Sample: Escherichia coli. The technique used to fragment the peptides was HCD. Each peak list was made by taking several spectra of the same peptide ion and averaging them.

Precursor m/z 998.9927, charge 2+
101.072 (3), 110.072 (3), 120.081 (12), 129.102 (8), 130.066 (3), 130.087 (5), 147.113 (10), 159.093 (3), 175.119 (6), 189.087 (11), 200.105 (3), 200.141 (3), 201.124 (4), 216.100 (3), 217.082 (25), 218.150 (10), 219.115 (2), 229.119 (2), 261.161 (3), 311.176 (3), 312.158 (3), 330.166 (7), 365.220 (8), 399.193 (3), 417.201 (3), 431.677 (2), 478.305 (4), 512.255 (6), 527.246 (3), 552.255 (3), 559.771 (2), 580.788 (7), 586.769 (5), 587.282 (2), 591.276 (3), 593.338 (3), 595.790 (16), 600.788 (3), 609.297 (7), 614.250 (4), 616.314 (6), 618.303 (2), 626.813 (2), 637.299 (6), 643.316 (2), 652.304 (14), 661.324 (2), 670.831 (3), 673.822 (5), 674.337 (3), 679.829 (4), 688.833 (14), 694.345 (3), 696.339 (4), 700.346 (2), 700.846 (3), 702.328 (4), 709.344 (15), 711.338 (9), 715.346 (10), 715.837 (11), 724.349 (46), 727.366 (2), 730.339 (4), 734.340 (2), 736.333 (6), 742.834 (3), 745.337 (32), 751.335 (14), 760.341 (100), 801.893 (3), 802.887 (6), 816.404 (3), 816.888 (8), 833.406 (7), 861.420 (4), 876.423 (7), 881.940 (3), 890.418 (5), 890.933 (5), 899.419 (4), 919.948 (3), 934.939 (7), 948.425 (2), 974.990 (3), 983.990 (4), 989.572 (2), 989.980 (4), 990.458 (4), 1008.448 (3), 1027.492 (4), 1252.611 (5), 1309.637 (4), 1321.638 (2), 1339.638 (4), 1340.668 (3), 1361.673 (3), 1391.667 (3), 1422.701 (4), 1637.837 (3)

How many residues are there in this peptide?
It has 17 residues.

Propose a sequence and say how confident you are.
SELSQLSPQPLWDIFAK and a potassium ion in place of a proton (+37.956 Da), position not fixed by the fragments
Confidence: 0.99
Not ruled out: nothing close

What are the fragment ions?
  147.113 y1
  218.150 y2
  365.220 y3
  478.305 y4
  1027.492 y8
  1252.611 y10
  626.813 y10 2+
  1339.638 y11
  217.082 b2
  330.166 b3
  417.201 b4
  129.102 y1-H2O
  130.087 y1-NH3
  200.141 y2-H2O
  201.124 y2-NH3
  614.250 y5-NH3
  618.303 y10-NH3 2+
  1321.638 y11-H2O
  661.324 y11-H2O 2+
  881.940 y15-H2O 2+
  312.158 b3-H2O
  399.193 b4-H2O
  527.246 b5-H2O
  727.366 b7-H2O
  189.087 a2
  989.980 parent-H2O 2+
  101.072 imm Q
  120.081 imm F
  159.093 imm W